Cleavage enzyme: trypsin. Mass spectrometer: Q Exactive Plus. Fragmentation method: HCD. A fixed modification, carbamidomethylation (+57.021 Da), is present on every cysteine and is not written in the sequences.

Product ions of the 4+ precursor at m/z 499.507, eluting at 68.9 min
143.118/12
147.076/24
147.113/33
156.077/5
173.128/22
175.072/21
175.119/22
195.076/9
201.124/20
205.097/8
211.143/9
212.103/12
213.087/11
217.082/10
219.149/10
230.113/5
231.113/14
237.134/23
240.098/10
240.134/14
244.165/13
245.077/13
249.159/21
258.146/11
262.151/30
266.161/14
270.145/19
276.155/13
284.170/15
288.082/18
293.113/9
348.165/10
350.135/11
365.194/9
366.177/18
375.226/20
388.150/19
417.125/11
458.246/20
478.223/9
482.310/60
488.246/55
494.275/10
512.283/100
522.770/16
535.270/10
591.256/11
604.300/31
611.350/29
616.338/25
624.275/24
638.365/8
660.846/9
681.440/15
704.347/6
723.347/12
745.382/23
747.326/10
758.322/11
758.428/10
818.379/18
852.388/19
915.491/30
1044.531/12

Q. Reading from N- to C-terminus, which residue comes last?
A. Lysine, K.

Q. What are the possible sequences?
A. RMESSINHISQTVDIHK
Probability correct: 0.99
Next best: none in contention

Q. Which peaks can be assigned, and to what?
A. 147.113 y1 +K | 284.170 y2 +H | 512.283 y4 +DI | 611.350 y5 +V | 591.256 b5 | 704.347 b6 +I | 818.379 b7 +N | 478.223 b8^2 +H | 266.161 y2-18 | 494.275 y4-18

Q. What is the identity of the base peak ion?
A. That peak, m/z 512.283, is y4: the last 4 residues (DIHK), charge 1+.

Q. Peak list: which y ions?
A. y1, y2, y4 and y5.

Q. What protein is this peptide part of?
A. Abl interactor 1 (Abi1, Q8CBW3), residues 85 to 101 (shared; other genes: 1).

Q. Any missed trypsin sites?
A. Missed after R1; count 1.